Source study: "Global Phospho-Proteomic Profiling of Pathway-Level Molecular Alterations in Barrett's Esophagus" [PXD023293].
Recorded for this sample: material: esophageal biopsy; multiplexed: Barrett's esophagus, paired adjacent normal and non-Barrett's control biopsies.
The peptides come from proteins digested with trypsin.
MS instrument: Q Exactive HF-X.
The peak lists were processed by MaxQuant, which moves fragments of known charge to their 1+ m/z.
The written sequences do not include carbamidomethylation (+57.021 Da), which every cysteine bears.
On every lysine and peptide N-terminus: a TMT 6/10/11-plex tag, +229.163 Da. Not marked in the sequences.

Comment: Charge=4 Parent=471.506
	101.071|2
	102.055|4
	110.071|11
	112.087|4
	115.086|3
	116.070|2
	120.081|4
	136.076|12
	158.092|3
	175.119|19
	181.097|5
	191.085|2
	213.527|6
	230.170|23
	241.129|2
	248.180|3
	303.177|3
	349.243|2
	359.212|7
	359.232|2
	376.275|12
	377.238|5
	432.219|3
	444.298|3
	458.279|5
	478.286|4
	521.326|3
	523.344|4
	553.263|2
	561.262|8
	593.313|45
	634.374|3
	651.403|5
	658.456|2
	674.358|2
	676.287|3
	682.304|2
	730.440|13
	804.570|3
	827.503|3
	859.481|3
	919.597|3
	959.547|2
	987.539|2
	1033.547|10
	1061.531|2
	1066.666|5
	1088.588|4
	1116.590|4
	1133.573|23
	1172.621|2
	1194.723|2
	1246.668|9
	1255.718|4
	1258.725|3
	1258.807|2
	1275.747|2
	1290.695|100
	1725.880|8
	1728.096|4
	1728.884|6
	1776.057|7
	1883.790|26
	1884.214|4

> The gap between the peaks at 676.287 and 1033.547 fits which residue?
Between the peaks lies a gap of 357.260, matching lysine (K) with a TMT 6/10/11-plex tag, for which the residue mass is 357.258.

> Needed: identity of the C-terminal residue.
Arginine, written R.

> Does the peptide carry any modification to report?
No, nothing to report.

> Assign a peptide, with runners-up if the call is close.
1. FTDTRKDEQER (99%)

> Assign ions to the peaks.
1290.695 y8, 593.313 b3, 230.170 tag ion, 175.119 y1, 730.440 int. DTRK, 1033.547 y6, 561.262 y4, 377.238 b1, 478.286 b2, 120.081 immonium F, 112.087 immonium R-NH3, 102.055 immonium E, 158.092 y1-NH3, 432.219 y3, 676.287 y5, 1172.621 y7-NH3, 101.071 immonium Q, 349.243 a1

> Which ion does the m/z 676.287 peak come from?
The ion y5 gives the peak at m/z 676.287; it corresponds to the last 5 residues (DEQER), charge 1+.

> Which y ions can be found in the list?
y1, y3, y4, y5, y6 and y8.